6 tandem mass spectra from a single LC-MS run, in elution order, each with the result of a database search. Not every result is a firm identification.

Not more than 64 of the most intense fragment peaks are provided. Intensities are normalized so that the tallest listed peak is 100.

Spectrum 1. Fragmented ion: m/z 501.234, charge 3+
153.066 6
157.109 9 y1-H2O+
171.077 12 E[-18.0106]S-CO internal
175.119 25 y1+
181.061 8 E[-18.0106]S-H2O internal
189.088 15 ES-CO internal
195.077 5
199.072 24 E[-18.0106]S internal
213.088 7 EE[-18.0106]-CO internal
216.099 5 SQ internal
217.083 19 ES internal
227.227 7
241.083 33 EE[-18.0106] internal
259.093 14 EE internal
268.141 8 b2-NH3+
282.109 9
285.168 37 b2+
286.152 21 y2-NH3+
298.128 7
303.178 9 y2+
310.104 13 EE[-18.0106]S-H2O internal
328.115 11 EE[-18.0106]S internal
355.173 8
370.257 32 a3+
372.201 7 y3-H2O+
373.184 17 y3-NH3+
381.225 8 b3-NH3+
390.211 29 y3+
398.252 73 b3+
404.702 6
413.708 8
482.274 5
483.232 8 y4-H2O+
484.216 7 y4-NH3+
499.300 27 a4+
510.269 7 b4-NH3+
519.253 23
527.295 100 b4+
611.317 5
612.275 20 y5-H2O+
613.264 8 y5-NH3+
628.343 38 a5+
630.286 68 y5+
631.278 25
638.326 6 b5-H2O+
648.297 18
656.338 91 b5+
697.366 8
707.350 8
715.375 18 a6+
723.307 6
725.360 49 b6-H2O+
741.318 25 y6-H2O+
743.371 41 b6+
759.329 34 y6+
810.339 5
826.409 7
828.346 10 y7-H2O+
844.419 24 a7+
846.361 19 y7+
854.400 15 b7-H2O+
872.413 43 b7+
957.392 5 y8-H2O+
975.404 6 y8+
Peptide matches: {"RQLEESEEE[-18.0106]SQR": "45%", "RQLEESEE[-18.0106]ESQR": "35%", "RQLEESEEES[-18.0106]QR": "5%"}

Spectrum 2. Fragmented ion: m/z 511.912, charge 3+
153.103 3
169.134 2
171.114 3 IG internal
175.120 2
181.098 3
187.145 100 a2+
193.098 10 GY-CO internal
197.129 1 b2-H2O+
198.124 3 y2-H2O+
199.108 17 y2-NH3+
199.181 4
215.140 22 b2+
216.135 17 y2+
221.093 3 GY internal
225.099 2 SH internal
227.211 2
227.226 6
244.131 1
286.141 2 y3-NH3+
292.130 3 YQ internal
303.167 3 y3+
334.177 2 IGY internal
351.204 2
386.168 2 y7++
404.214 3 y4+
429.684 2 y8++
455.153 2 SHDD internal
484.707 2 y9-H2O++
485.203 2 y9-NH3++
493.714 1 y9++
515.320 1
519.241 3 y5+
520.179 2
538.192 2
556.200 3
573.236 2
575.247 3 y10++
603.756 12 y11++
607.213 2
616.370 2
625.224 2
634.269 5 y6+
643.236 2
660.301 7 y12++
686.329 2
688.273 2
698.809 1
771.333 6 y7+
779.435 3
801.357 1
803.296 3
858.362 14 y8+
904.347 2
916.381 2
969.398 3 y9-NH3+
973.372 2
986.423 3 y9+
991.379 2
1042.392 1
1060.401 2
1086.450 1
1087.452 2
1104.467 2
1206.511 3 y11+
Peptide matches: {"TLIGYQSHDDTSS[-18.0106]K": "75%", "TLIGYQSHDDTS[-18.0106]SK": "10%", "anything else": "15%"}

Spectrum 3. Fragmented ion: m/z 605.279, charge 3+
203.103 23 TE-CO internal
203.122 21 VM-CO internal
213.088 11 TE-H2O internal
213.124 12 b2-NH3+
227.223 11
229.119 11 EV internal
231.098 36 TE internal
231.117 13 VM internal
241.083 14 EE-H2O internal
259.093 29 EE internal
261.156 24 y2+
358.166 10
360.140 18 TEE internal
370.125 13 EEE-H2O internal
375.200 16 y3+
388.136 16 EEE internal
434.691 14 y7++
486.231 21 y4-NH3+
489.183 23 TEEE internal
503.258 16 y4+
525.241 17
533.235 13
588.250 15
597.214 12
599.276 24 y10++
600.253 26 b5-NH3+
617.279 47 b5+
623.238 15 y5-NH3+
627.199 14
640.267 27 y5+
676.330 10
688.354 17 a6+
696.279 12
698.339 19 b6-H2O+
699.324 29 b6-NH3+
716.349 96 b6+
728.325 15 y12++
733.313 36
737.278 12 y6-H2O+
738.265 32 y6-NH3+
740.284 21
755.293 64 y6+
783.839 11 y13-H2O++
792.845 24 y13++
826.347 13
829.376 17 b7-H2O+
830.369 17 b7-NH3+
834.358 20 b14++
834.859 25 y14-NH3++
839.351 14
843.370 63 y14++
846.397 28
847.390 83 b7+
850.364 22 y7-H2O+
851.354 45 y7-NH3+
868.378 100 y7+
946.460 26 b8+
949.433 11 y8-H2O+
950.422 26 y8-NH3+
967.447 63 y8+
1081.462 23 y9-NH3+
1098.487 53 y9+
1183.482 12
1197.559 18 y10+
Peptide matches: {"KTEEEVMVLDDQNNK, carrying a sodium ion in place of a proton (+21.982 Da) at an undetermined site": "90%"}

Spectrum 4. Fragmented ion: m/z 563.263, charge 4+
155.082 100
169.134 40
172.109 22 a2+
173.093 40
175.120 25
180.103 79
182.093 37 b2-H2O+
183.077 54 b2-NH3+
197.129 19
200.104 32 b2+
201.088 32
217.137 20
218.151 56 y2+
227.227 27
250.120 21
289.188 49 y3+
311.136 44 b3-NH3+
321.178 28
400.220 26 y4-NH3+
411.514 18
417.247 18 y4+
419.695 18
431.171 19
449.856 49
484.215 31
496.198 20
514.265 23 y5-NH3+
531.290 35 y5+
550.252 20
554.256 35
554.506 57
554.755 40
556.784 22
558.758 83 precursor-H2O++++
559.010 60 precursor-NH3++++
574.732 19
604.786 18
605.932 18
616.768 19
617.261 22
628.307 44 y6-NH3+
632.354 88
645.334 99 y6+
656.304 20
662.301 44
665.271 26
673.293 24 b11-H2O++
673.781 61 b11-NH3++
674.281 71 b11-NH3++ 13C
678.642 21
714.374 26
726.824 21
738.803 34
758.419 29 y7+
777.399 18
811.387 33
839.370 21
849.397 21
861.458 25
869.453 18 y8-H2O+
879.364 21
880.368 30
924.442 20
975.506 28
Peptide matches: {"QAQQERDELQDEINNQAAK with a sodium ion in place of a proton (+21.982 Da); the site is not settled": "40%", "anything else": "60%"}

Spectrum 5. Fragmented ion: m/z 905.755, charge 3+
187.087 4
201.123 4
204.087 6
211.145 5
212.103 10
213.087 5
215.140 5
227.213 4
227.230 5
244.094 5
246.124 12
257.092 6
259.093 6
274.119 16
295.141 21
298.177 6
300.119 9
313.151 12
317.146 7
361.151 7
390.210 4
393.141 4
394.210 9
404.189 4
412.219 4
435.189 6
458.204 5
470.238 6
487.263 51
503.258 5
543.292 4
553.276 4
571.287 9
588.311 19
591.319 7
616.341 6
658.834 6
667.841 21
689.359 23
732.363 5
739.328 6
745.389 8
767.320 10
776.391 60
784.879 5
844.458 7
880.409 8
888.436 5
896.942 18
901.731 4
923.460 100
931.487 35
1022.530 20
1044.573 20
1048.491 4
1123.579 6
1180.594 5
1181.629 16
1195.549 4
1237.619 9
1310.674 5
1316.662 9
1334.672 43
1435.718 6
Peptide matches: none found

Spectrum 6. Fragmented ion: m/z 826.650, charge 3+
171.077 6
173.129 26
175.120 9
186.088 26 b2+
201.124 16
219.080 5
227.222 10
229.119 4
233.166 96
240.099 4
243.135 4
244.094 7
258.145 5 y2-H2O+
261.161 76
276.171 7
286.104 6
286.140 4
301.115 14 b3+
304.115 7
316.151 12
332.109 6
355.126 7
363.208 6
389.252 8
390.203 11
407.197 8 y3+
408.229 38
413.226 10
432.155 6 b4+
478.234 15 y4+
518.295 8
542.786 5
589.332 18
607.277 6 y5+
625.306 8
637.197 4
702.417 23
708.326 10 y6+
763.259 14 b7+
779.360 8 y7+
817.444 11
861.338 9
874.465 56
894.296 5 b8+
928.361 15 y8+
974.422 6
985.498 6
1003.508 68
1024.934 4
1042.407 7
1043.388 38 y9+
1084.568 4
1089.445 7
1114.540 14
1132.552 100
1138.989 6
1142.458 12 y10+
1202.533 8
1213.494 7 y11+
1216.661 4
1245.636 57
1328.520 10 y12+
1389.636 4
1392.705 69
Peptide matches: {"NADMSEDMQQDAVDC[+45.9877]ATQ[+0.9840]AMEK": "90%"}

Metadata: The sample was obtained from Danio rerio. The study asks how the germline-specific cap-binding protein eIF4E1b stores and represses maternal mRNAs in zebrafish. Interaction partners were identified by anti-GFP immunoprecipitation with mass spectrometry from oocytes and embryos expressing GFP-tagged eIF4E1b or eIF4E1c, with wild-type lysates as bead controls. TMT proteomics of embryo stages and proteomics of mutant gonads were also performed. Proteolysis: trypsin. Tandem mass spectra were obtained by HCD.